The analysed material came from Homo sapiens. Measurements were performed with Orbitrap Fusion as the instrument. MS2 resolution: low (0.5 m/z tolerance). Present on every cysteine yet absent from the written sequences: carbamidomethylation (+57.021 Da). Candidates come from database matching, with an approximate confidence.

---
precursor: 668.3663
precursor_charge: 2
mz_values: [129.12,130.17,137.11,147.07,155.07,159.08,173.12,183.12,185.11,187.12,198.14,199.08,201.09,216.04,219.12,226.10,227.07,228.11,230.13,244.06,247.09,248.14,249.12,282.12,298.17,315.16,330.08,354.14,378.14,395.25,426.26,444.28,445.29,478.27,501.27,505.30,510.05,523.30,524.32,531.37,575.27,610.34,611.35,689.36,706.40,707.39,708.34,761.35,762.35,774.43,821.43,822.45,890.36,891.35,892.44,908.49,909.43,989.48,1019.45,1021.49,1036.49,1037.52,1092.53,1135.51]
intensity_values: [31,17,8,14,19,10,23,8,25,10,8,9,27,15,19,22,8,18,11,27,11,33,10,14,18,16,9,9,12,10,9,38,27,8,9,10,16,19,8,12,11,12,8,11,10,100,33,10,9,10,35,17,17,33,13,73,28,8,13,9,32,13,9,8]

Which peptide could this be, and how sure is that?
LSVQSNPSPQLR[+10.0083]
Est. probability: 0.99
Other candidates: nothing close

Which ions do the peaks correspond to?
173.12 a2, 183.12 b2-H2O, 185.11 y1, 201.09 b2, 282.12 b3-H2O, 298.17 y2, 354.14 y6++, 426.26 y3, 505.30 y4-H2O, 523.30 y4, 524.32 y4 isotope, 610.34 y5, 689.36 y6-H2O, 707.39 y6, 708.34 y6 isotope, 821.43 y7, 822.45 y7 isotope, 908.49 y8, 909.43 y8 isotope, 1019.45 y9-NH3, 1021.49 b10-NH3, 1036.49 y9, 1037.52 y9 isotope, 1135.51 y10

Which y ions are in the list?
y1, y2, y3, y4, y5, y6, y7, y8, y9 and y10.

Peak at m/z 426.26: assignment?
Assignment for m/z 426.26: y3, i.e. the last 3 residues (QLR), charge 1+.